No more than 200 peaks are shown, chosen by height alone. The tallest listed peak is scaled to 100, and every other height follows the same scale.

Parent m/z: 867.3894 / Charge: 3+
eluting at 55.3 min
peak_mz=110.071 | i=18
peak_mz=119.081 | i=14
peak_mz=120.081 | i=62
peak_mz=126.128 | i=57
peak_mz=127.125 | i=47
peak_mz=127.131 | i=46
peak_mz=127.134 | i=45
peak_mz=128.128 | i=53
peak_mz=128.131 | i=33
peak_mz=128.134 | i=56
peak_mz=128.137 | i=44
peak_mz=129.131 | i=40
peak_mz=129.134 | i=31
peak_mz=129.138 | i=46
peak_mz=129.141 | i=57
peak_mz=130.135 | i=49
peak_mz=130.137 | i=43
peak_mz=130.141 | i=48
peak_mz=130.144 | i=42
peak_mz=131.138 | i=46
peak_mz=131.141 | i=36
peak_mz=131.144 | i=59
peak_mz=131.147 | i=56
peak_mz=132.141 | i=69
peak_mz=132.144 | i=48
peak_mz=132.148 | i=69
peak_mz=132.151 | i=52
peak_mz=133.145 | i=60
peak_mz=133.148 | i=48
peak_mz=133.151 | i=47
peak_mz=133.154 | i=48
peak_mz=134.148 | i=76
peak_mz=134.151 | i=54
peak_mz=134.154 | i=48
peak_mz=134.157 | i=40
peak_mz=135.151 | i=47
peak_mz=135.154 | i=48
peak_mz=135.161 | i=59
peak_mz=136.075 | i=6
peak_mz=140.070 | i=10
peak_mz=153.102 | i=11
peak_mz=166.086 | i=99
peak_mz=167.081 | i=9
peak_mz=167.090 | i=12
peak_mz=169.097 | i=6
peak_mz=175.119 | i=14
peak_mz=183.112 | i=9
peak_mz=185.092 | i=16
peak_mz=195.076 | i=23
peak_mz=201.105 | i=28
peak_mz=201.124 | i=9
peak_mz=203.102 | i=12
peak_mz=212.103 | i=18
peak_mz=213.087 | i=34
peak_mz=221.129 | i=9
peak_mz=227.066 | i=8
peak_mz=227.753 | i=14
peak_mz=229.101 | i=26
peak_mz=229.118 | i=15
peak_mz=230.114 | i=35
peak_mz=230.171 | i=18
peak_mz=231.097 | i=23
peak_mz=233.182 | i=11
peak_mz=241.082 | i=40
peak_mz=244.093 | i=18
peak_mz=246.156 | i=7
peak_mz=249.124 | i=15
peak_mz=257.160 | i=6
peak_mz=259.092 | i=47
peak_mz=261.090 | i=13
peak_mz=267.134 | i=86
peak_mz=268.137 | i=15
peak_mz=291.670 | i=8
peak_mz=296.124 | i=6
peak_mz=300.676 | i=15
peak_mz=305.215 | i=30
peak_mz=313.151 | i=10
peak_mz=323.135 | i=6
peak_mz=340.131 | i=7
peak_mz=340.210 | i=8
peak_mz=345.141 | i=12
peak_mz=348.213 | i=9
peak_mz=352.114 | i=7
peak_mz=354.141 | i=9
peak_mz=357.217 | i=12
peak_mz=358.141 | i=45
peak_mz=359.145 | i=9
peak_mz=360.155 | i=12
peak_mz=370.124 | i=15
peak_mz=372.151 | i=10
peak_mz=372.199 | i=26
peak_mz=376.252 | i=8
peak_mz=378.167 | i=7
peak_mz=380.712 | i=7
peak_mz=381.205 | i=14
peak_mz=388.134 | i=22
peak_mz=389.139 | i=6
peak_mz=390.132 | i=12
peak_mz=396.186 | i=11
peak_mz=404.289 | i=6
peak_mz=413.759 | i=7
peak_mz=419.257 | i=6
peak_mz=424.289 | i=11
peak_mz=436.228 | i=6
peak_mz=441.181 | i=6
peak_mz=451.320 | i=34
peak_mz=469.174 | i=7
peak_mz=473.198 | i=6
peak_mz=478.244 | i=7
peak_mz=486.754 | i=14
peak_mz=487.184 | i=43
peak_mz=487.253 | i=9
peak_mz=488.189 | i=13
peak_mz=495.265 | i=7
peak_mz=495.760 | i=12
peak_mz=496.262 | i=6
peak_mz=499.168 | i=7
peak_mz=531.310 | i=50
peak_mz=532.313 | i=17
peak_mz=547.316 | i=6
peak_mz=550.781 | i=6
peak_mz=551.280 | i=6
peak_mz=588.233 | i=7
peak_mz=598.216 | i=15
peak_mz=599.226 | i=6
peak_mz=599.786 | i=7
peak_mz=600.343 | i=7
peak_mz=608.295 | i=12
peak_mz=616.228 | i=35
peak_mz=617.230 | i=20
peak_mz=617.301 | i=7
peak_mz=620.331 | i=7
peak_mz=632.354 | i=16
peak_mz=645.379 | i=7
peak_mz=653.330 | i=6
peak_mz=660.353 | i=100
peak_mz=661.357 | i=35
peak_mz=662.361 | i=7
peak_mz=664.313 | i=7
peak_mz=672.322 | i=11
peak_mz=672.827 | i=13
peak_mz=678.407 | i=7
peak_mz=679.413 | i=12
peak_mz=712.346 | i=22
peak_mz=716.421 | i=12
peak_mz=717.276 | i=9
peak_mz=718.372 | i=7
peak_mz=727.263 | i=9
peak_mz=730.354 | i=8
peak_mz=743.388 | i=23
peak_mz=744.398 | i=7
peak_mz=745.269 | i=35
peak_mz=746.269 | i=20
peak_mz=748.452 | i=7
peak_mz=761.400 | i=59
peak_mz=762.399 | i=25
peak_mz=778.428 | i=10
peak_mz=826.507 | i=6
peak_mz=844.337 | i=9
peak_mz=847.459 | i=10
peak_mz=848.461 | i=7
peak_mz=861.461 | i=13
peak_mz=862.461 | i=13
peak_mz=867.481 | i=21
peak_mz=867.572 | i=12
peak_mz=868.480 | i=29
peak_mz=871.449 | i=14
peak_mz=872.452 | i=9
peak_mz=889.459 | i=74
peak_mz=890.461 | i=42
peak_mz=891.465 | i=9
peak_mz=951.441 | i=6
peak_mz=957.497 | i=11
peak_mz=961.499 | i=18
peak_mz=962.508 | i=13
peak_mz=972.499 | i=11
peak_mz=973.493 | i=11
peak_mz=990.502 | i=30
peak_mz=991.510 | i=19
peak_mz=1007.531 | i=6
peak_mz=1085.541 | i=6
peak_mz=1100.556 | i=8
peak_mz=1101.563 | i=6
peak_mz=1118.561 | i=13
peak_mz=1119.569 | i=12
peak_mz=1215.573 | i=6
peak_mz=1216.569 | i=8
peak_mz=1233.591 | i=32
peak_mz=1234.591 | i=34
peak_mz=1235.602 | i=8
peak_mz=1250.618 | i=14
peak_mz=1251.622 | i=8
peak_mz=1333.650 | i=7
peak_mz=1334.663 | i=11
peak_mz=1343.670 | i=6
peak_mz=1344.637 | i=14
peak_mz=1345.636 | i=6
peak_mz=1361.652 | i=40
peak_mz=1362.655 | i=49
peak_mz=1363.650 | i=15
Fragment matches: [(166.086, "y(1) +F"), (267.134, "y(2) +T"), (531.310, "b(2) +[+304.2071]-PE"), (660.353, "b(3) +E"), (761.400, "b(4) +T"), (889.459, "b(5) +Q"), (990.502, "b(6) +T"), (1118.561, "b(7) +Q"), (1233.591, "b(8) +D"), (1361.652, "b(9) +Q"), (249.124, "y(2)-H2O"), (378.167, "y(3)-H2O"), (743.388, "b(4)-H2O"), (871.449, "b(5)-H2O"), (972.499, "b(6)-H2O"), (1100.556, "b(7)-H2O"), (1215.573, "b(8)-H2O"), (1216.569, "b(8)-NH3"), (632.354, "a(3)"), (861.461, "a(5)"), (962.508, "a(6)"), (1333.650, "a(9)"), (340.131, "int(PME-H2O)"), (345.141, "int(TQD)"), (358.141, "int(PME)"), (370.124, "int(EEE-H2O)"), (372.151, "int(QDQ)"), (388.134, "int(EEE)"), (390.132, "int(MEE)"), (473.198, "int(QTQD)"), (487.184, "int(PMEE)"), (616.228, "int(PMEEE)"), (745.269, "int(PMEEEE)"), (120.081, "imm. F"), (305.215, "cleaved tag"), (126.128, "tag reporter"), (127.125, "tag reporter"), (127.131, "tag reporter"), (127.134, "tag reporter"), (128.128, "tag reporter"), (128.131, "tag reporter"), (128.134, "tag reporter"), (128.137, "tag reporter"), (129.131, "tag reporter"), (129.134, "tag reporter"), (129.138, "tag reporter"), (129.141, "tag reporter"), (130.135, "tag reporter"), (130.137, "tag reporter"), (130.141, "tag reporter"), (130.144, "tag reporter"), (131.138, "tag reporter"), (131.141, "tag reporter"), (131.144, "tag reporter"), (131.147, "tag reporter"), (132.141, "tag reporter"), (132.144, "tag reporter"), (132.148, "tag reporter"), (132.151, "tag reporter"), (133.145, "tag reporter"), (133.148, "tag reporter"), (133.151, "tag reporter"), (133.154, "tag reporter"), (134.148, "tag reporter"), (134.151, "tag reporter"), (134.154, "tag reporter"), (134.157, "tag reporter"), (135.151, "tag reporter"), (135.154, "tag reporter"), (135.161, "tag reporter"), (167.090, "y(1) M+1"), (268.137, "y(2) M+1"), (359.145, "int(PME) M+1"), (389.139, "int(EEE) M+1"), (488.189, "int(PMEE) M+1"), (532.313, "b(2) M+1"), (617.230, "int(PMEEE) M+1"), (661.357, "b(3) M+1"), (662.361, "b(3) M+2"), (744.398, "b(4)-H2O M+1"), (746.269, "int(PMEEEE) M+1"), (762.399, "b(4) M+1"), (862.461, "a(5) M+1"), (872.452, "b(5)-H2O M+1"), (890.461, "b(5) M+1"), (891.465, "b(5) M+2"), (991.510, "b(6) M+1"), (1101.563, "b(7)-H2O M+1"), (1119.569, "b(7) M+1"), (1234.591, "b(8) M+1"), (1235.602, "b(8) M+2"), (1334.663, "a(9) M+1"), (1362.655, "b(9) M+1"), (1363.650, "b(9) M+2")]
Rank 1: [+304.2071]-PEETQTQDQPMEEEEVETF
Confidence in the match: near certain, 99%
Lower-ranked matches: nothing close
Monoisotopic mass: 2599.1444 Da
Mass error: +0.8 ppm
Intensity explained: 72%
Bonds covered: 10 of 18
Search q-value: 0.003
Precursor neutral mass: 2599.146 Da
Cleavage: one end was not made by the enzyme
Residues whose order the peaks leave open: P1-E2, P10-E17

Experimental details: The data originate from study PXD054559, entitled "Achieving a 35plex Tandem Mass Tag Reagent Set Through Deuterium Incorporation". Source species: Homo sapiens. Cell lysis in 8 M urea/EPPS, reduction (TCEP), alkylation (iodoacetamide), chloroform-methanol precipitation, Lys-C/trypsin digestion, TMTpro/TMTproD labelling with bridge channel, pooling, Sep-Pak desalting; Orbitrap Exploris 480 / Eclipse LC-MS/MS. Experimental condition: material: cells. Enzymatic digestion was performed using trypsin. The peptide ions were fragmented by HCD.